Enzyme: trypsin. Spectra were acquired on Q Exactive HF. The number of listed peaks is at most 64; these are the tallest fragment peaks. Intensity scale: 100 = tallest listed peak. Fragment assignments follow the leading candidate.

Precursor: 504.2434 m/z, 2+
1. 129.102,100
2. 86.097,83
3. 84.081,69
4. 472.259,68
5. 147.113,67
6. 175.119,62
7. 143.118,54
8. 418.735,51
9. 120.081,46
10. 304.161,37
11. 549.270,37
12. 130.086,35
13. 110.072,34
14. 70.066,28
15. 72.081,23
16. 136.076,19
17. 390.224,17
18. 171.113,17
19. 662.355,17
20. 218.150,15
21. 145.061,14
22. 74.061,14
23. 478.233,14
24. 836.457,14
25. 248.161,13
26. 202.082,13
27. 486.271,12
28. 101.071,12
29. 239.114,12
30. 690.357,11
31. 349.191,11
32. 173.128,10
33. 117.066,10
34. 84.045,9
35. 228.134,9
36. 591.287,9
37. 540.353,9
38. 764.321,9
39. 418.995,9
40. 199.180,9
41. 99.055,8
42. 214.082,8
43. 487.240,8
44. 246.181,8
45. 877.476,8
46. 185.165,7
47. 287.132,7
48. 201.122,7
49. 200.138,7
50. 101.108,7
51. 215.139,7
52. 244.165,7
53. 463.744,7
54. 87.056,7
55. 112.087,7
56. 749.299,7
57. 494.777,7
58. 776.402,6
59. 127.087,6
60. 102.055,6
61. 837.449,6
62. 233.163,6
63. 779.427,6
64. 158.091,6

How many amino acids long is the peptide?
A total of 10 residues.

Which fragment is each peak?
147.113 y1 +K, 218.150 y2 +A, 349.191 y3 +M, 478.233 y4 +E, 549.270 y5 +A, 662.355 y6 +L, 776.402 y7 +N, 145.061 b2 +GS, 129.102 y1-H2O, 130.086 y1-NH3, 200.138 y2-H2O, 201.122 y2-NH3, 214.082 b3-H2O, 117.066 a2, 84.045 Imm-E-H2O, 84.081 Imm-K-NH3, 86.097 Imm-L/I, 87.056 Imm-N, 101.108 Imm-K, 102.055 Imm-E

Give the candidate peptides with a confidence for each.
GSSNLAEMAK, 99%

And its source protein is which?
Lambda-crystallin (100116345, A0A7M7G2J4), residues 76 to 85.

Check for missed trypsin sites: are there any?
Zero.

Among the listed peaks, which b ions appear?
b2.

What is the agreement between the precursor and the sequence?
Theoretical m/z 504.2449; mass error -3.1 ppm.